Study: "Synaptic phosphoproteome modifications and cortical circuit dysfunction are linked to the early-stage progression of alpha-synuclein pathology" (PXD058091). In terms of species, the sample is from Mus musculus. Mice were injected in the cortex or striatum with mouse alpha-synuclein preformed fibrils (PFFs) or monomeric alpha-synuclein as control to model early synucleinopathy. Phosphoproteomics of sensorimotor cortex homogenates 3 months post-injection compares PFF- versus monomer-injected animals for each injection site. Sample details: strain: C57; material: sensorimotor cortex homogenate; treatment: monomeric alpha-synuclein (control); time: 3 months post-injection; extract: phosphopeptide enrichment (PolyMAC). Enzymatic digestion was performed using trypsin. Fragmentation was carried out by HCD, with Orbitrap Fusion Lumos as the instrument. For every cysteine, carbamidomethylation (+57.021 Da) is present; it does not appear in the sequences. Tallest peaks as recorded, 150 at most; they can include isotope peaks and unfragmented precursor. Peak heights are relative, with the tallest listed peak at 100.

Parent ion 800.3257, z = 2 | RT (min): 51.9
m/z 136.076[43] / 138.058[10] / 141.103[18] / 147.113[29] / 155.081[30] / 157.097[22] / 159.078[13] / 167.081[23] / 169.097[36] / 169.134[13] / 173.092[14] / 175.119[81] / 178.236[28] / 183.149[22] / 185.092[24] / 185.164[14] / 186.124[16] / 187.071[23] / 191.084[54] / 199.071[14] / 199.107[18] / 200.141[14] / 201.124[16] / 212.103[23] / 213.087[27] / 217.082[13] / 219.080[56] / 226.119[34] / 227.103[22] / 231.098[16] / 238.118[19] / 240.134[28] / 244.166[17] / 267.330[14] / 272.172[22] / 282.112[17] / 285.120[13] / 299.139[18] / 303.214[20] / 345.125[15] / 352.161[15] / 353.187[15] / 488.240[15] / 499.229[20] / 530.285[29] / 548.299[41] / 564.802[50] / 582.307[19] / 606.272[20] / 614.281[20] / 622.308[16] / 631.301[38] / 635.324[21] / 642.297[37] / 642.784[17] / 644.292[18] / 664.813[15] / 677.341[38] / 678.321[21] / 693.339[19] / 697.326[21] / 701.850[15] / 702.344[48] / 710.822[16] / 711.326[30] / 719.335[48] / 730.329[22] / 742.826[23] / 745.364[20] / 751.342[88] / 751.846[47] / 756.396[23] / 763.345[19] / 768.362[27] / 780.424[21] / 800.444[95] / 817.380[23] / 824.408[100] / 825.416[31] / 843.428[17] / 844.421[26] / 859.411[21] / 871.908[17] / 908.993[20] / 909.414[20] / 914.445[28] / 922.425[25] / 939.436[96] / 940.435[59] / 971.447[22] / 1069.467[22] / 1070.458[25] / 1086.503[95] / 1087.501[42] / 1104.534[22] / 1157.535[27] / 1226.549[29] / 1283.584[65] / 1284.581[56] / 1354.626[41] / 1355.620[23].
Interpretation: M[+15.9949]AGS[+79.9663]AFDFENMKR
Conf.: 99%
Mods: oxidation on M1 and phosphorylation on S4
Calculated mass: 1598.6259 Da
Precursor error: +6.9 ppm
Cleavages seen: 9 of 12
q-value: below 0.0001
Species: Mus musculus
Order not shown by the fragments: M1-A2, G3-S4, N10-M11
Ions assigned:
- 155.081: b2-CH4SO
- 175.119: y1
- 191.084: a2
- 212.103: b3-CH4SO
- 219.080: b2
- 303.214: y2
- 345.125: b4-H3PO4
- 530.285: y4-H2O
- 548.299: y4
- 642.297: y11-H3PO4 2+
- 677.341: y5
- 824.408: y6
- 825.416: y6 iso1
- 939.436: y7
- 940.435: y7 iso1
- 1069.467: y8-NH3
- 1086.503: y8
- 1087.501: y8 iso1
- 1157.535: y9
- 1283.584: y11-H3PO4
- 1284.581: y11-H3PO4 iso1
- 1354.626: y12-H3PO4
- 1355.620: y12-H3PO4 iso1